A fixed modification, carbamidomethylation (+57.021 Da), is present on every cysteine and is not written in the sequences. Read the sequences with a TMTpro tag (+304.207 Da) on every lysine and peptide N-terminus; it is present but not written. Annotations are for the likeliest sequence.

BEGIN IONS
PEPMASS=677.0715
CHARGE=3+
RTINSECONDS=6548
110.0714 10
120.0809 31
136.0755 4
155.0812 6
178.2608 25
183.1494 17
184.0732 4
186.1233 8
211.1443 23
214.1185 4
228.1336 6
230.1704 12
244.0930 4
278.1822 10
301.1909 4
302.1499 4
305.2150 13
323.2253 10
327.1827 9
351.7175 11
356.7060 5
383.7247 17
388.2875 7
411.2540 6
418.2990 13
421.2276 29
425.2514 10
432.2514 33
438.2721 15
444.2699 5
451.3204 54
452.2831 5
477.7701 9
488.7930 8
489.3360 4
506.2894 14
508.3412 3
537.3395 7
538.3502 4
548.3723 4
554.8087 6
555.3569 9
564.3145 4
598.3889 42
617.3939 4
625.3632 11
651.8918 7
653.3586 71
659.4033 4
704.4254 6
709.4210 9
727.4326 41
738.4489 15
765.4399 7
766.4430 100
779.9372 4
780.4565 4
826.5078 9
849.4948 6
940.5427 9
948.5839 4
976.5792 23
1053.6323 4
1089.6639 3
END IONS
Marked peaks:
451.3204 y1 +K
598.3889 y2 +F
727.4326 y3 +E
826.5078 y4 +V
940.5427 y5 +N
1053.6323 y6 +L
506.2894 b2 +SN
653.3586 b3 +F
766.4430 b4 +L
976.5792 b6 +PL
1089.6639 b7 +L
709.4210 y3-H2O
625.3632 a3
738.4489 a4
948.5839 a6
183.1494 LP-CO internal
186.1233 NV-CO internal
211.1443 LP internal
214.1185 NV internal
228.1336 LN internal
438.2721 PLLN internal
537.3395 PLLNV internal
120.0809 imm(F)
305.2150 tag ion
Call: SNFLPLLNVEFK, 99%
Elemental formula: C84[13C]14H155N17[15N]4O24
Theoretical neutral mass: 2028.1905 Da
Error: +1.1 ppm
Matched intensity: 61%
Cleavages seen: 9 of 11
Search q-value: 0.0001
Source protein: DENN domain-containing protein 4C (Dennd4c, A6H8H2)
Precursor neutral mass: 2028.193 Da
Residues whose order the peaks leave open: S1-N2, P5-L6

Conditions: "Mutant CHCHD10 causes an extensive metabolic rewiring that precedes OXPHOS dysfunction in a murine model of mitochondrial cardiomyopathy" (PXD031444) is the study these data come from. The origin of the sample is Mus musculus. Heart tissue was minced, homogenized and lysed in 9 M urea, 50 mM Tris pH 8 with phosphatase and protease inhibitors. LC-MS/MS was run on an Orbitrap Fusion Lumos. Conditions of this sample: material: heart. Digestion protease: trypsin. Spectra from Orbitrap Fusion Lumos, fragmentation method HCD.